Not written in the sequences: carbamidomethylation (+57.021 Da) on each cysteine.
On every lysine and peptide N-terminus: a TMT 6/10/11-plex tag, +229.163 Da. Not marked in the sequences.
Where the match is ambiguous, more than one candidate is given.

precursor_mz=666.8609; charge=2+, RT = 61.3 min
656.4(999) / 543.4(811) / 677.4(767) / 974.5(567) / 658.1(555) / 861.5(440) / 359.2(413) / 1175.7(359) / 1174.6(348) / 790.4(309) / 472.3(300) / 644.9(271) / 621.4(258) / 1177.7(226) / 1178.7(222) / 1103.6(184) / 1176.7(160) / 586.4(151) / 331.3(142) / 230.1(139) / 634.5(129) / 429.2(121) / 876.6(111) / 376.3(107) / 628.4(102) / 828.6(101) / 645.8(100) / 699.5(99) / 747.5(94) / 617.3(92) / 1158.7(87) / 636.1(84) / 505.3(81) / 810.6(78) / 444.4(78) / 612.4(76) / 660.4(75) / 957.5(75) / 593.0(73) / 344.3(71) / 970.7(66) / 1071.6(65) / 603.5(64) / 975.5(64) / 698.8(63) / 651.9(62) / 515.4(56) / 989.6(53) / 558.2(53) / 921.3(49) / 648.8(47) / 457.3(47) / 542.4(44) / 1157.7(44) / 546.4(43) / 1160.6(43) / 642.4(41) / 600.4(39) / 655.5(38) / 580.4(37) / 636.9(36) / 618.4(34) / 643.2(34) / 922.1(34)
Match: ELALPGCTSR, 0.99
Modifications: only the fixed ones | Formula: C53[13C]4H98N15[15N]O18S | Precursor mass error: +0.2 ppm | Bond coverage: 9 of 9 | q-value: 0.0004 | From protein: Uncharacterized protein C15orf39 (C15orf39, Q6ZRI6) | Residues: 886-895 | Order not shown by the fragments: none
Peak identities: {"656.4": "b4", "543.4": "b3", "677.4": "y6", "974.5": "y9", "658.1": "p-H2O 2+", "861.5": "y8", "359.2": "b1", "790.4": "y7", "472.3": "b2", "331.3": "a1", "628.4": "a4", "1158.7": "b9", "505.3": "y4-H2O", "810.6": "b6", "444.4": "a2", "660.4": "y6-NH3", "957.5": "y9-NH3", "970.7": "b7", "1071.6": "b8", "975.5": "y9 isotope", "515.4": "a3", "580.4": "y5"}

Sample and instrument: The sample was sourced from Homo sapiens. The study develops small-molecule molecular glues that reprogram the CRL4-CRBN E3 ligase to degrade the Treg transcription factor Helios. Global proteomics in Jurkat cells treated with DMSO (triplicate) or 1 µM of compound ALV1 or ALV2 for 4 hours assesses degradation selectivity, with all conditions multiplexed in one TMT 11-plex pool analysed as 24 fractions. Experimental condition: run type: fraction series; strain: Jurkat; material: cells; health: T-cell acute lymphoblastic leukemia cell line; time: 4 hours; tmt channels: vehicle (DMSO) x3, ALV1 1 µM, ALV2 1 µM; fraction: 24. Enzyme used for proteolysis: trypsin. Which instrument and fragmentation? Orbitrap Fusion Lumos and CID. Fragment tolerance: 0.5 m/z.